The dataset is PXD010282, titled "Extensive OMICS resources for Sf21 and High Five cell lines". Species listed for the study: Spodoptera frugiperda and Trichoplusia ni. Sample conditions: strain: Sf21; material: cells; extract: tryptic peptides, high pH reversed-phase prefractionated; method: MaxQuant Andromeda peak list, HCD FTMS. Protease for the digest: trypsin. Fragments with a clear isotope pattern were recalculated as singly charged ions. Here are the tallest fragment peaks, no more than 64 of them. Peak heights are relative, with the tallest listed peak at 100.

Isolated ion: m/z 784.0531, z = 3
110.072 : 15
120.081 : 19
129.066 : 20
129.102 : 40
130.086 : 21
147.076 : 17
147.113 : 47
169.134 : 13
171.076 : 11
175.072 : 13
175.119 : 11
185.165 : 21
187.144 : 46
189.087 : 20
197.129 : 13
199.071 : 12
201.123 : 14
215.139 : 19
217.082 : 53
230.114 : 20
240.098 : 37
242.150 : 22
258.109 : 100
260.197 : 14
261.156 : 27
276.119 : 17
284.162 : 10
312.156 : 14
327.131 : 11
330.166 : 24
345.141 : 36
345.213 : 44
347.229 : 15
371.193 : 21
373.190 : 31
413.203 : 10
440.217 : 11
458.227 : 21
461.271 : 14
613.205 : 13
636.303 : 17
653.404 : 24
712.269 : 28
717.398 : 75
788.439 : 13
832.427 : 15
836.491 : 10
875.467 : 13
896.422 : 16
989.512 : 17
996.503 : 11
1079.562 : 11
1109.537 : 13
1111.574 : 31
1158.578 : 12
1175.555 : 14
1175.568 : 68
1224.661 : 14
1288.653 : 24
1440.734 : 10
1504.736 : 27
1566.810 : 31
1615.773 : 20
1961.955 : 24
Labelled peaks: 147.113 (y_1 +K), 345.213 (y_3 +PT), 717.398 (y_6 +PM[Oxidation]K), 788.439 (y_7 +A), 875.467 (y_8 +S), 989.512 (y_9 +N), 1288.653 (y_12 +IGE), 1504.736 (y_14 +SE), 1961.955 (y_18), 175.072 (b_2 +SS), 276.119 (b_3 +T), 129.102 (y_1-H2O), 130.086 (y_1-NH3), 653.404 (y_6-CH4SO), 1111.574 (y_11-CH4SO), 1224.661 (y_12-CH4SO), 1440.734 (y_14-CH4SO), 258.109 (b_3-H2O), 371.193 (b_4-H2O), 458.227 (b_5-H2O), 147.076 (a_2), 312.156 (internal ISE-H2O), 327.131 (internal QSE-H2O), 330.166 (internal ISE), 345.141 (internal QSE), 373.190 (internal PM[Oxidation]K)
Sequence: SSTISEIQSEIGENSAPM[Oxidation]KPTK
Confidence in the match: 99%
Modifications: oxidation on M18
Chemical formula: C97H164N26O39S
Theoretical neutral mass: 2349.1370 Da
Matched intensity: 49%
Cleavages seen: 11 of 21
Neutral mass: 2349.137 Da